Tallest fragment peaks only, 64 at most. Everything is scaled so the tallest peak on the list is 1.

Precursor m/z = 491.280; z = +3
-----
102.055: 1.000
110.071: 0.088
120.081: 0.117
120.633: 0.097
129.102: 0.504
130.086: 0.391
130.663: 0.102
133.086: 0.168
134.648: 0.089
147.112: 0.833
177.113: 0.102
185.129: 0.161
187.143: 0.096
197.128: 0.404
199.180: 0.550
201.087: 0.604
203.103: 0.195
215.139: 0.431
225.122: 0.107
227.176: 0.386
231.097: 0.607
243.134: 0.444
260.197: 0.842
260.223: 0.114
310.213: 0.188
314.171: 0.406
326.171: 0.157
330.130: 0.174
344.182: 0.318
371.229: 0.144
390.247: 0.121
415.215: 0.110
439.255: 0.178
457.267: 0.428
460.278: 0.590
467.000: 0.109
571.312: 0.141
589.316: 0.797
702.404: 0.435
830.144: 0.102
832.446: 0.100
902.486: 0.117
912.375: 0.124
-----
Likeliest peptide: LLTELAELEAEIK
P(correct): 50%
Other contenders: LLTELAEIEAEIK (50%)
The I/L forms fit the peaks equally well.
Neutral mass: 1470.818 Da
Identified fragments under the best match:
  102.055 E immonium
  129.102 y1-H2O
  130.086 y1-NH3
  147.112 y1
  185.129 int. LA
  187.143 int. LT-CO
  197.128 int. LT-H2O
  199.180 a2
  201.087 int. AE
  203.103 int. TE-CO
  215.139 int. LT
  225.122 int. EL-H2O
  227.176 b2
  231.097 int. TE
  243.134 int. EL
  260.197 y2
  310.213 b3-H2O
  314.171 int. ELA
  326.171 int. LTE-H2O
  330.130 int. EAE
  344.182 int. LTE
  371.229 y3-H2O
  439.255 b4-H2O
  457.267 b4
  460.278 y4
  571.312 y5-H2O
  589.316 y5
  702.404 y6
  902.486 y8

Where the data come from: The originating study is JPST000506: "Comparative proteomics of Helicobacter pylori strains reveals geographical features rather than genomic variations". Recorded for this sample: organism: Helicobacter pylori. The protein sample was treated with trypsin for digestion.